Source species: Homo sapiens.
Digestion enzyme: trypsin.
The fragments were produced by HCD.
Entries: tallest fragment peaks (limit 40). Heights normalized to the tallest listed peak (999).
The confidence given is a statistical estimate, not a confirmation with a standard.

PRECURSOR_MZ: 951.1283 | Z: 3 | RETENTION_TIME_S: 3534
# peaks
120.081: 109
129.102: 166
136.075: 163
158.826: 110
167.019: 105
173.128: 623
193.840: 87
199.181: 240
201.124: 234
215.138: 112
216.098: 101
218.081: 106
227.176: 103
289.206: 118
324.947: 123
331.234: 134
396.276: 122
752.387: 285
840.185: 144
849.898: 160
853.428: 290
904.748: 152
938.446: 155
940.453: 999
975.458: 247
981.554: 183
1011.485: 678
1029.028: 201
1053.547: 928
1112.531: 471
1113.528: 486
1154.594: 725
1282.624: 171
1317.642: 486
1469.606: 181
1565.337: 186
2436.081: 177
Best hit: SLSQEENLKDQFNYTLSTYEEALK via the M+1 peak [90%]
Mods: none
Chemical formula: C125H192N30O46
Monoisotopic mass: 2849.3607 Da
Bonds covered: 8 of 23
Protein: Mirror-image polydactyly gene 1 protein (MIPOL1, Q8TD10)
Position in protein: 348-371
Precursor neutral mass: 2850.363 Da (M+1 peak)
Assigned peaks: 331.234 y3, 752.387 y6, 853.428 y7, 940.453 y8, 1053.547 y9, 1154.594 y10, 1317.642 y11, 201.124 b2, 129.102 y1-H2O, 173.128 a2, 215.138 internal-TL, 216.098 internal-SQ, 120.081 imm. F, 136.075 imm. Y